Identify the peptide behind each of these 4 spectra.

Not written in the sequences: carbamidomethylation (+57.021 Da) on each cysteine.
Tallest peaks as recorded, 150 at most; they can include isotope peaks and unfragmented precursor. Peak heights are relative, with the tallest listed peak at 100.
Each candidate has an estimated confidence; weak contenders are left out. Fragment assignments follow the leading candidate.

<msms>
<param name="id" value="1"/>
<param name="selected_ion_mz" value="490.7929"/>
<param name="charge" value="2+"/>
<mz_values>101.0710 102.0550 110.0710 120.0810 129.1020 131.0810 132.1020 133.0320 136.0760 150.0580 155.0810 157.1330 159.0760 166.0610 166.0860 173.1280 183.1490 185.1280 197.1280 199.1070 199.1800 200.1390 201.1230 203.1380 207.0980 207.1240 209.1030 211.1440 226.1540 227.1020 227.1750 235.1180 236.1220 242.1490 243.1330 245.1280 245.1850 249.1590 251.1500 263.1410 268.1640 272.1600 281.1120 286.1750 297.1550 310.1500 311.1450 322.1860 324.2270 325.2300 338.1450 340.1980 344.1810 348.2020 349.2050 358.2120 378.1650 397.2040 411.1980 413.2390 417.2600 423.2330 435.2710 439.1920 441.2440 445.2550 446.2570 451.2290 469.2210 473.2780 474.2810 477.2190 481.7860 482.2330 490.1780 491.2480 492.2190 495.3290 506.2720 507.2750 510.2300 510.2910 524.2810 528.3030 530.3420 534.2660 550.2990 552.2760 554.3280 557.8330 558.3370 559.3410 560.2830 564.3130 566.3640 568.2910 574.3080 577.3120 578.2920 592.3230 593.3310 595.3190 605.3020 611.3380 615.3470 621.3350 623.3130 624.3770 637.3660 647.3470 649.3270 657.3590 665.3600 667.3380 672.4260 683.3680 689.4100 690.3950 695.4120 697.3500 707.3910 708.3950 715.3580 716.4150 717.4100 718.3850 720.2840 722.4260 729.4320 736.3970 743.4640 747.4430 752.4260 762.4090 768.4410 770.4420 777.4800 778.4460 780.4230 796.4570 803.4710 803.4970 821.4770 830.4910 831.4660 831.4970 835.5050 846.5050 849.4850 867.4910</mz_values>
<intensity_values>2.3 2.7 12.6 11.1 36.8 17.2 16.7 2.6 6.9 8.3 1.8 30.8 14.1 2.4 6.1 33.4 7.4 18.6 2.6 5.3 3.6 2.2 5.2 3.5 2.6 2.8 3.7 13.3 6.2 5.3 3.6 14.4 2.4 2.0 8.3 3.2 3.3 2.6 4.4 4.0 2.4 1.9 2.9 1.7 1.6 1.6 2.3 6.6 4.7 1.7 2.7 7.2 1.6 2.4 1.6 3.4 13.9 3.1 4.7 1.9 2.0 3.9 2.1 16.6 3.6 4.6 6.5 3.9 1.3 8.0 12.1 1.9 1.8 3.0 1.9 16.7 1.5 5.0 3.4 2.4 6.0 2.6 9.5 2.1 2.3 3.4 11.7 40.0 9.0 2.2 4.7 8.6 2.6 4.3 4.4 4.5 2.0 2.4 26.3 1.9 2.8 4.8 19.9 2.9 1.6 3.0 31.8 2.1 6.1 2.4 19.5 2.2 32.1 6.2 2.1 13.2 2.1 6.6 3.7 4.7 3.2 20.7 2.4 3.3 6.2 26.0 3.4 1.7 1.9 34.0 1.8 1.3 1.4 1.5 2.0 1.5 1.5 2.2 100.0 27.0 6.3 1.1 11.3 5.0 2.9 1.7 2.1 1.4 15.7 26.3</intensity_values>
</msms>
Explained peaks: b7 (736.3970); b6 (623.3130); a2 (157.1330); y7 (796.4570); y8 (867.4910); b7-H2O (718.3850); b6-H2O (605.3020); b2 (185.1280); y1 (132.1020); int(TEAH) (439.1920); b8 (849.4850); immonium H (110.0710); int(AHL) (322.1860); y4 (495.3290); a6 (595.3190); y5 (566.3640); int(EAHL) (451.2290); y6 (695.4120); y2-H2O (227.1750); y2 (245.1850); b4-H2O (397.2040); b8-H2O (831.4660); int(EAH) (338.1450); immonium E (102.0550); y6(2+) (348.2020); b3-H2O (268.1640); y7-H2O (778.4460); int(AHLI) (435.2710); prec-H2O(2+) (481.7860); b3 (286.1750)
Likeliest peptide: LATEAHLII
How sure: 99%

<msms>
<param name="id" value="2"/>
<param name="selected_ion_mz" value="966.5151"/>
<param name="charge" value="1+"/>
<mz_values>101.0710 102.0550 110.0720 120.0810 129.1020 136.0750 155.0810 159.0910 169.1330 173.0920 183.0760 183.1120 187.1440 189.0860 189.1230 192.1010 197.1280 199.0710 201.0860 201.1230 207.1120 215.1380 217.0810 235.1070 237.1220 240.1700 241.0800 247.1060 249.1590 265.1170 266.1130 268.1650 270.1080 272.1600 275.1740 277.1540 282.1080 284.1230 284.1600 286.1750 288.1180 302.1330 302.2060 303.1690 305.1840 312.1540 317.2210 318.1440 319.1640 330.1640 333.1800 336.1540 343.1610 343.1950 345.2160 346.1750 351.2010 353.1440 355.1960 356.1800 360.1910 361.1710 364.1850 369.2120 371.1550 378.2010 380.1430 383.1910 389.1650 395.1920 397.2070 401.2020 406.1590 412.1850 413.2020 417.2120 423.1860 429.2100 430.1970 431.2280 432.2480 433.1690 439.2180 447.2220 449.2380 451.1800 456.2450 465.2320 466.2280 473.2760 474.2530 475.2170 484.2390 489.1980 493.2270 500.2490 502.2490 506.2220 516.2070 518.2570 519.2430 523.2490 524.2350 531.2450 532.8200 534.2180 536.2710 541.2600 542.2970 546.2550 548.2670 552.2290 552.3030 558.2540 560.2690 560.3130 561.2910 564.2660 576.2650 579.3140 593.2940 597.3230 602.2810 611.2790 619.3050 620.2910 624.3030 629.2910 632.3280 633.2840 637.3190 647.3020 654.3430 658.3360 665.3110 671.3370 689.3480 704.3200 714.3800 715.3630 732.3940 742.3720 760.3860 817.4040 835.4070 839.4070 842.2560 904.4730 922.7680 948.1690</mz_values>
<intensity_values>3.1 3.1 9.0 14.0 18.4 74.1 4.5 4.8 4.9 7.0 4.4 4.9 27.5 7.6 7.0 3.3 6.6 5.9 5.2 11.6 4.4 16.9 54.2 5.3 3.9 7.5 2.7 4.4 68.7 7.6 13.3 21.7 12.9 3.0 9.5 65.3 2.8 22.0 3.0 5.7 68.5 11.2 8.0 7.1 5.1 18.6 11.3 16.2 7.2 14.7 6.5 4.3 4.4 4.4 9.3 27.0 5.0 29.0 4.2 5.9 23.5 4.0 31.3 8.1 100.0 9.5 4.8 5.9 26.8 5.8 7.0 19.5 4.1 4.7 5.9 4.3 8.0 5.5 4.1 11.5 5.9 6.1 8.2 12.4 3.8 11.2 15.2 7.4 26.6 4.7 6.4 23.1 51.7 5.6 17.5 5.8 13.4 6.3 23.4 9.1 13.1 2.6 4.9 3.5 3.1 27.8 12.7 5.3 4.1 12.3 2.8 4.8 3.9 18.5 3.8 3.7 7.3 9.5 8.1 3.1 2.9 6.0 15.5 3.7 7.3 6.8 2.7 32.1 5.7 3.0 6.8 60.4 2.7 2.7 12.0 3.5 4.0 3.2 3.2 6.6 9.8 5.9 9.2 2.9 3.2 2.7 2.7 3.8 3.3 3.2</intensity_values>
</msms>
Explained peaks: immonium Y (136.0750); a2 (249.1590); int(SEA) (288.1180); b2 (277.1540); b6-H2O (647.3020); b3 (364.1850); int(SEAT) (389.1650); b4-H2O (475.2170); int(EAT-H2O) (284.1230); int(ATI-H2O) (268.1650); int(LSEA) (401.2020); int(LSE-H2O) (312.1540); b4 (493.2270); int(LSE) (330.1640); int(SEA-H2O) (270.1080); a5 (536.2710); b5-H2O (546.2550); b6 (665.3110); int(EAT) (302.1330); b5 (564.2660); b7-H2O (760.3860); y3 (302.2060); a4 (465.2320); y2 (189.1230); a6 (637.3190); int(ATI) (286.1750); int(ATIG) (343.1950); immonium E (102.0550); int(TIG) (272.1600); b8-H2O (817.4040)
Likeliest peptide: YLSEATIGL
How sure: 95%

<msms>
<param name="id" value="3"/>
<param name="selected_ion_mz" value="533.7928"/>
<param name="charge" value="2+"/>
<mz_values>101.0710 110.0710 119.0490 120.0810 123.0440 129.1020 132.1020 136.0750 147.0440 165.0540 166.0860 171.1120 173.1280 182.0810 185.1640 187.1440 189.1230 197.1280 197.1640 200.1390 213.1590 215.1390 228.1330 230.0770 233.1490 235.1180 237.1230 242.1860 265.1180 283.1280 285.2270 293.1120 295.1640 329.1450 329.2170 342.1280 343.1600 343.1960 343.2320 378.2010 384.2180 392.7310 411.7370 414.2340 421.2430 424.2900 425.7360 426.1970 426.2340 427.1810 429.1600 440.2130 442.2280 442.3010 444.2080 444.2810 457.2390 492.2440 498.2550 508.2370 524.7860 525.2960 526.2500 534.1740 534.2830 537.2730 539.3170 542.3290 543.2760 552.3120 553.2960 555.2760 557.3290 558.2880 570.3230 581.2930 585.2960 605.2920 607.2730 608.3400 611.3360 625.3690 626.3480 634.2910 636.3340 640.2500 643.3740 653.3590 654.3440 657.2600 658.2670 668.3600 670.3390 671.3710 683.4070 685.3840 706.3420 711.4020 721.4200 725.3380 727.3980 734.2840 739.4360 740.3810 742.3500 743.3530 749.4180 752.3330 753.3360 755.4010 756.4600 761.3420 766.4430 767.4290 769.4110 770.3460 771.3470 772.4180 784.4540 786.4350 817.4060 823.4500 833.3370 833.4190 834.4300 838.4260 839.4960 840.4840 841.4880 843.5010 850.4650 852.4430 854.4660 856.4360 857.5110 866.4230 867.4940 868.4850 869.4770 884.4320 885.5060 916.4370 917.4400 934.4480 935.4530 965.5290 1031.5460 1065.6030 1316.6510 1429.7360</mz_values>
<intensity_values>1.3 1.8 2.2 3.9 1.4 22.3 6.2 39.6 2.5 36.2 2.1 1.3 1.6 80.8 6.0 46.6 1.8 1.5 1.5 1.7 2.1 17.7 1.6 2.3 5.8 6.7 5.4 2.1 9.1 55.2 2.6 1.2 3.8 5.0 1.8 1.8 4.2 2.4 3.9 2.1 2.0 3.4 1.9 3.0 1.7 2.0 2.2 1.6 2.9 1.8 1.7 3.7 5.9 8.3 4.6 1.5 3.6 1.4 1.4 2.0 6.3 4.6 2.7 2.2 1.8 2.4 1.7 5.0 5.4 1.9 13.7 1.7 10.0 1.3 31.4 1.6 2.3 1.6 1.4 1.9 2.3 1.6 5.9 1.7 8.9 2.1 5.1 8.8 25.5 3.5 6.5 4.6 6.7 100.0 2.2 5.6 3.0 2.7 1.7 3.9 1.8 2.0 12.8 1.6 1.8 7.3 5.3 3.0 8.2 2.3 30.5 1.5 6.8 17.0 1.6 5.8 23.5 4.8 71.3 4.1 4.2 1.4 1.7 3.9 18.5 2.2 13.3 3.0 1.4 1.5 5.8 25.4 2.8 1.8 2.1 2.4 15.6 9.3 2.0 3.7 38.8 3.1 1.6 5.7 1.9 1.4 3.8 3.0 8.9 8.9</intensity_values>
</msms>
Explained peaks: b6 (671.3710); y1 (182.0810); b7 (784.4540); y2 (283.1280); a2 (187.1440); immonium Y (136.0750); b8 (885.5060); a7 (756.4600); b6-NH3 (654.3440); y7 (852.4430); y7-H2O (834.4300); b2 (215.1390); b7-NH3 (767.4290); b8-H2O (867.4940); b5 (557.3290); y2-H2O (265.1180); b6-H2O (653.3590); b4 (442.3010); b7-H2O (766.4430); prec-H2O(2+) (524.7860); int(VDNL) (442.2280); a6 (643.3740); int(VDN) (329.1450); int(DNLT) (444.2080); int(DNL) (343.1600); b3 (343.2320); int(KVDN) (457.2390); b7(2+) (392.7310); y6-H2O (706.3420); int(KVD) (343.1960); int(DN) (230.0770); a8 (857.5110); y3-H2O (378.2010); int(LK) (242.1860); b7-NH3(2+) (384.2180); b4-H2O (424.2900); int(NL-CO) (200.1390); b5-H2O (539.3170); int(NL) (228.1330); b2-H2O (197.1280); y4-H2O (492.2440); y8 (965.5290); y5-H2O (607.2730)
Likeliest peptide: TLKVDNLTY
How sure: 98%

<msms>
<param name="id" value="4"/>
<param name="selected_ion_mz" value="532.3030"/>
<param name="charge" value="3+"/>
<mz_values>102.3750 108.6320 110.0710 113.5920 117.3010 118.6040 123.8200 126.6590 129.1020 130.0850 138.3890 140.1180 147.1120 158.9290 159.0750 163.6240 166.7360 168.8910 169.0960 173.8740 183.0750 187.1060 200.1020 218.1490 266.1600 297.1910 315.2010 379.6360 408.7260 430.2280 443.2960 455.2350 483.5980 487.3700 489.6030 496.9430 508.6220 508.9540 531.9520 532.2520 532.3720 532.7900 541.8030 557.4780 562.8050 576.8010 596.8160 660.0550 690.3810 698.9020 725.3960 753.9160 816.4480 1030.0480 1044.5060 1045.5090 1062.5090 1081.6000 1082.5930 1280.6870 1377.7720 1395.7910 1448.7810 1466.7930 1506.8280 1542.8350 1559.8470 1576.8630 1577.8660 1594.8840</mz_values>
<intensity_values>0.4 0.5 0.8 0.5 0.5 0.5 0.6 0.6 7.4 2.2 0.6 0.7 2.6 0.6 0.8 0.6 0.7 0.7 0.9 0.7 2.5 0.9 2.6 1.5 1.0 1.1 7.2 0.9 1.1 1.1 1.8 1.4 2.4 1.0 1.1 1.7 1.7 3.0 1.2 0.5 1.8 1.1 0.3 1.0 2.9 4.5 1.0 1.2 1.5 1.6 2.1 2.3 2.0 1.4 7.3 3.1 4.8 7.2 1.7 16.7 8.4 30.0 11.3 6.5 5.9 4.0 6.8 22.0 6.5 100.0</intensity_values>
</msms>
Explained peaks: prec (1594.8840); y12 (1395.7910); b11 (1280.6870); b13 (1448.7810); y1-H2O (129.1020); y3 (315.2010); y13-NH3 (1506.8280); b10(2+) (576.8010); y13(3+) iso1 (508.9540); b2 (200.1020); y1 (147.1120); b2-NH3 (183.0750); y13-NH3(2+) (753.9160); y1-NH3 (130.0850); b7 (816.4480); y4 (443.2960); y13(3+) (508.6220); y2 (218.1490); b7(2+) (408.7260); y3-H2O (297.1910); immonium H (110.0710)
Likeliest peptide: AQGQRKFQAHKPAK
How sure: 90%

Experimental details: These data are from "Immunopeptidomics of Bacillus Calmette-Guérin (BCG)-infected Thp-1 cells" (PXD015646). Enzyme field: none; sample not digested. Note that the instrument was Orbitrap Fusion Lumos.